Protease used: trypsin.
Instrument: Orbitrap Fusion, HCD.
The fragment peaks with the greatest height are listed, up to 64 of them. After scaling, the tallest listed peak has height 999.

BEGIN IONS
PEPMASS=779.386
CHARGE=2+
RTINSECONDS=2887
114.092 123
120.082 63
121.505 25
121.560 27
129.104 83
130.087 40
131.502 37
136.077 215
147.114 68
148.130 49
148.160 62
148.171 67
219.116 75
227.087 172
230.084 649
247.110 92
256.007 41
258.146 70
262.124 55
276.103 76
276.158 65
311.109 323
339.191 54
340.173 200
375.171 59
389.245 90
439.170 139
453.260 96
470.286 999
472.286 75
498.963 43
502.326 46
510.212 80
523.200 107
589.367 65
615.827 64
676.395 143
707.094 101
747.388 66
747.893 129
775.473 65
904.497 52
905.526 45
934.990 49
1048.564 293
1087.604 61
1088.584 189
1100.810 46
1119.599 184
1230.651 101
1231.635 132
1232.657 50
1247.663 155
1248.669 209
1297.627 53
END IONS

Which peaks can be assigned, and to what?
147.114 y1 +K, 276.158 y2 +E, 389.245 y3 +L, 502.326 y4 +L, 589.367 y5 +S, 676.395 y6 +S, 775.473 y7 +V, 904.497 y8 +E, 1048.564 y10 +GS, 1119.599 y11 +A, 1247.663 y12 +Q, 311.109 b2 +YM(+15.99), 439.170 b3 +Q, 510.212 b4 +A, 129.104 y1-H2O, 130.087 y1-NH3, 258.146 y2-H2O, 1230.651 y12-NH3, 615.827 y12-NH3++, 247.110 b2-CH4SO, 375.171 b3-CH4SO, 747.388 prec-CH4SO++, 136.077 imm Y, 1248.669 y12 13C

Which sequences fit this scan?
YM(+15.99)QAGSEVSSLLEK, probability 99%

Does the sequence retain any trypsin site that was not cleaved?
Zero.

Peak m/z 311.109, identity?
It is b2 at m/z 311.109: the first 2 residues (YM), charge 1+.